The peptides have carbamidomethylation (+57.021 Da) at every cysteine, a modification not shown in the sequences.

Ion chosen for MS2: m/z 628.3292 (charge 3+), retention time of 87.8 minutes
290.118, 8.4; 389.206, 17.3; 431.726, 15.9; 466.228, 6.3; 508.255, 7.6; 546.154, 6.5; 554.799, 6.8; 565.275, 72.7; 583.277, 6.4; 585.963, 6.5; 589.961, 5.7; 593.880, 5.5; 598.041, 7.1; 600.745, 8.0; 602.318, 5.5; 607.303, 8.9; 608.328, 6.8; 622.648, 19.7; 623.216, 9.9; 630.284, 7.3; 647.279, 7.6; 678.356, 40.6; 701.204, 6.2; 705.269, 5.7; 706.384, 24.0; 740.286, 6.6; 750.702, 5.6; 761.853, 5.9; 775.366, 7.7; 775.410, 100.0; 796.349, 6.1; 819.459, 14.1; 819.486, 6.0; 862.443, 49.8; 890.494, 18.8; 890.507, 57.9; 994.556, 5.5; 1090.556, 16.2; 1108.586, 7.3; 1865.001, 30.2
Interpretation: DQLHIVLAMSPIGDAFR (prob. 90%)
Mods: none
Elemental formula: C84H135N23O24S
Cleavages seen: 8 of 16
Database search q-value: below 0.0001
Marked peaks:
- y4, 508.255
- y5, 565.275
- y6, 678.356
- y7, 775.410
- y8, 862.443
- y8 2+, 431.726
- b6, 706.384
- b7, 819.459
- b8, 890.507
- b10, 1108.586
- b10 2+, 554.799
- b10-H2O, 1090.556
- precursor-NH3 3+, 622.648
- internal AMS, 290.118

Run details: Organism of origin: Adineta vaga. The sample: material: whole animal soluble protein extract. Proteins were digested with trypsin. Instrument | timsTOF Pro.